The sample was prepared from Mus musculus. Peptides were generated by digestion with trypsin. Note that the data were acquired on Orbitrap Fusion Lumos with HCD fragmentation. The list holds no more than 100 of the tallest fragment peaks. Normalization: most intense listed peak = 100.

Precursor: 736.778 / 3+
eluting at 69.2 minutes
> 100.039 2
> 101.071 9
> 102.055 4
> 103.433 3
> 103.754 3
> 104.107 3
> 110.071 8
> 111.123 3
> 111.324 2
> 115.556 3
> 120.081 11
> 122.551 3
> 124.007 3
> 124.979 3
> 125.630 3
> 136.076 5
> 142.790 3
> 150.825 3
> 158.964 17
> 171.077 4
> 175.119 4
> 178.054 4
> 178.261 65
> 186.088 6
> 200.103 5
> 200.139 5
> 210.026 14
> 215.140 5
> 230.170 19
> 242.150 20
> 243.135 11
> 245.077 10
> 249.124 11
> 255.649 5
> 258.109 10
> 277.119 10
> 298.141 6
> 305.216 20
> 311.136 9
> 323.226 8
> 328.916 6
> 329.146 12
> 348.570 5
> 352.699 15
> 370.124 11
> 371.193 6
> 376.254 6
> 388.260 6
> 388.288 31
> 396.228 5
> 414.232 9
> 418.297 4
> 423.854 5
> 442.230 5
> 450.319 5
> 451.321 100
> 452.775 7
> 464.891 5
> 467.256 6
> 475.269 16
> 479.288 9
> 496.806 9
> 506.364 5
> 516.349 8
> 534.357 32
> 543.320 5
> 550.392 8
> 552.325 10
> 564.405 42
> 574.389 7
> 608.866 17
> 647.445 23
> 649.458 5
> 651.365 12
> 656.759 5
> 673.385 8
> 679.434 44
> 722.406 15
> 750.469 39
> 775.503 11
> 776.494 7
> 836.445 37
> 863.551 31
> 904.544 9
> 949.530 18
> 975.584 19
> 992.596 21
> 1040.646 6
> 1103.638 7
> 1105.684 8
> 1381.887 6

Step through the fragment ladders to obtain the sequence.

The neutral mass is 2207.312 Da for the 3+ precursor at m/z 736.778.

y series, read from the C-terminus, starting from water plus a proton (19.018):
y1 451.321: +432.303 = K(+304.21)
y2 564.405: +113.084 = L/I
y3 679.434: +115.029 = D
y4 750.469: +71.035 = A
y5 863.551: +113.082 = L/I
y6 992.596: +129.045 = E
y7 1105.684: +113.088 = L/I
Interval from the last y ion to the full peptide (MH+): 1102.64 = an unresolved gap

Reading the b ions from the N-terminus, with a proton (1.007) as the start:
b2 534.357: +533.350 = a gap consistent with K(+304.21) + T
b3 647.445: +113.088 = L/I
b4 775.503: +128.058 = Q
b5 904.544: +129.041 = E
b6 975.584: +71.040 = A
b7 1103.638: +128.054 = Q

Partial sequence: [gap 533.350]LQEAQLELADLK(+304.21). Any L could be I.

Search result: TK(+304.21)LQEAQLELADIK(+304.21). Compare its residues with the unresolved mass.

- TK(+304.21): calculated 533.350, observed 533.350
Calculated mass 2207.302 Da; observed 2207.312 Da.

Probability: 99%
Ion assignments: [(101.071, "immonium Q"), (102.055, "immonium E"), (200.103, "internal-AQ"), (215.140, "internal-LE-CO"), (242.150, "internal-LQ"), (243.135, "internal-LE"), (258.109, "internal-QE"), (305.216, "cleaved tag"), (311.136, "internal-QEA-H2O"), (329.146, "internal-QEA"), (371.193, "internal-LQE"), (388.260, "b4++"), (442.230, "internal-LQEA"), (451.321, "y1"), (452.775, "b5++"), (479.288, "b6-H2O++"), (496.806, "y6++"), (506.364, "a2"), (516.349, "b2-H2O"), (534.357, "b2"), (543.320, "b7-H2O++"), (552.325, "b7++"), (564.405, "y2"), (608.866, "b8++"), (647.445, "b3"), (673.385, "b9++"), (679.434, "y3"), (750.469, "y4"), (775.503, "b4"), (863.551, "y5"), (904.544, "b5"), (975.584, "b6"), (992.596, "y6"), (1103.638, "b7"), (1105.684, "y7")]